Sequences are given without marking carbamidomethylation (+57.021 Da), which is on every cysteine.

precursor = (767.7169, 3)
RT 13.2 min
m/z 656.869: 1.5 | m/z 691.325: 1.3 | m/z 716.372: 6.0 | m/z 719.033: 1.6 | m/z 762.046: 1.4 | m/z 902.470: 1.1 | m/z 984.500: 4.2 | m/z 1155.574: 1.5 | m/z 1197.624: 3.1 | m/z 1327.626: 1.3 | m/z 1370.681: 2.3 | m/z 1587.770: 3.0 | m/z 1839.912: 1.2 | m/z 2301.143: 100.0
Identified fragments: 716.372: y7+ | 902.470: y9+ +SV | 1839.912: y17+ | 984.500: y18++ +K | 691.325: b5+ | 1197.624: b9+ | 762.046: p-NH3+++ | 2301.143: p+
Ranked matches:
#1 FWKDNLQHKDSSVPNTGTAR - 0.90
Mods: none | Precursor mass error: -0.4 ppm | Matched intensity: 91% | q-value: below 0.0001 | Protein: Complement C5 (C5, P01031) | Neutral mass: 2300.129 Da | Order not shown by the fragments: F1-W2, D4-N5, L6-K9, D10-S11, S12-V13, P14-R20

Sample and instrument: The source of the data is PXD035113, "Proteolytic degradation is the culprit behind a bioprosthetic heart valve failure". The sample was sourced from Homo sapiens. Protease: trypsin. Acquisition instrument: maXis.